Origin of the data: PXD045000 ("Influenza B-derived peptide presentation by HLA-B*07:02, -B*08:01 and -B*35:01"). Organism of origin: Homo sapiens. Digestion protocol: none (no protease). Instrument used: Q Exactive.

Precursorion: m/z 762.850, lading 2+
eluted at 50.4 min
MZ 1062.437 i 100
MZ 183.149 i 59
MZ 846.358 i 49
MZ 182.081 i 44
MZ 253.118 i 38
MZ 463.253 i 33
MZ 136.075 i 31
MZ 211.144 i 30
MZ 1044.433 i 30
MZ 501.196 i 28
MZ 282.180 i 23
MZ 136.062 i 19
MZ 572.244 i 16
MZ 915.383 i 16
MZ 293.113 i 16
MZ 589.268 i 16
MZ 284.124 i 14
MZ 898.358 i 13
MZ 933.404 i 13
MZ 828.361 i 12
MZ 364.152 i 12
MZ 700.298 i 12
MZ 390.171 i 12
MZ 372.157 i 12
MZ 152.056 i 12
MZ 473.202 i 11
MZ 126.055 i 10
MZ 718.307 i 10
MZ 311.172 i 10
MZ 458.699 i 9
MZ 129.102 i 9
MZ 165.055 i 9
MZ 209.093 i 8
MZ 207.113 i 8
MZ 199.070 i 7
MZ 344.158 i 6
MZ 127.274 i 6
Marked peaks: 182.081 is y1 +Y, 253.118 is y2 +A, 463.253 is y4 +PI, 390.171 is b3 +EPY, 718.307 is b6 +EAQ, 846.358 is b7 +Q, 933.404 is b8 +S, 1062.437 is b9 +E, 209.093 is b2-H2O, 372.157 is b3-H2O, 501.196 is b4-H2O, 572.244 is b5-H2O, 700.298 is b6-H2O, 828.361 is b7-H2O, 915.383 is b8-H2O, 1044.433 is b9-H2O, 183.149 is PI-CO internal, 211.144 is PI internal, 282.180 is PIA internal, 293.113 is YE internal, 344.158 is QQS internal, 364.152 is YEA internal, 473.202 is QQSE internal, 136.075 is imm(Y)
Candidate sequences:
#1 EPYEAQQSEPIAY: 99%
From protein: Sodium-dependent lysophosphatidylcholine symporter 1 (MFSD2A, Q8NA29)
Protein positions: 282-294
Observed mass: 1523.685 Da
Residues the ladder does not order: E1-Y3, E4-Q6, P10-I11